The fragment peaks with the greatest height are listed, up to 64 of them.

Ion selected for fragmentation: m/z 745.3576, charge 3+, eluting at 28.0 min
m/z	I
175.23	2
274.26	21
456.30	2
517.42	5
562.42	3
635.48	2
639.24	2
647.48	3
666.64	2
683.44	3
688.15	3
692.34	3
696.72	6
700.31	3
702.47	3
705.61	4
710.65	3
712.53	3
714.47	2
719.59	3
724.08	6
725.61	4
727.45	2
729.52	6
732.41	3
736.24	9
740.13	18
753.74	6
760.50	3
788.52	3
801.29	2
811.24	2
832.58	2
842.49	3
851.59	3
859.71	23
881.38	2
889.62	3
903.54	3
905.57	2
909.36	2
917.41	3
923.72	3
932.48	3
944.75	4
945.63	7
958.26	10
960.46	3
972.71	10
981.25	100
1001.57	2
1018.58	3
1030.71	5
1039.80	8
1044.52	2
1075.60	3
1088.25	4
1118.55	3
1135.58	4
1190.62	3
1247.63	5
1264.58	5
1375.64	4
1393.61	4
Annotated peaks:
175.23: y1 +R
274.26: y2 +V
517.42: y4 +QD
729.52: y6 +PD
842.49: y7 +I
1118.55: y9 +FE
724.08: y11(2+) +D[Carbamidomethyl]R
958.26: y16(2+)
1039.80: y17(2+) +Y
960.46: b8
859.71: b14(2+)
923.72: b15(2+) +Q
981.25: b16(2+) +D
456.30: b4-H2O
Peptide: RYPGGQED[Carbamidomethyl]RFEIPDQDVR, probability 0.45 or RYPGGQE[Carbamidomethyl]DRFEIPDQDVR, probability 0.15 or RYPGGQEDRFE[Carbamidomethyl]IPDQDVR, probability 0.10 or something unlisted, probability 0.30
The site of the modification is ambiguous.
Neutral mass: 2233.051 Da

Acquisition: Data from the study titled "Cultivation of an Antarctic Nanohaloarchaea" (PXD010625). The sample: run type: fraction series; organism: Candidatus Nanohaloarchaeum antarcticus with Halorubrum lacusprofundi (enrichment co-culture); material: cells (whole cell protein extract); extract: SDS-PAGE gel slice, in-gel trypsin digest; fraction: gel slice 52-95 kDa. Protease for the digest: trypsin. Instrument = Orbitrap Fusion Lumos. Fragment masses are of low resolution, good to about 0.5 m/z.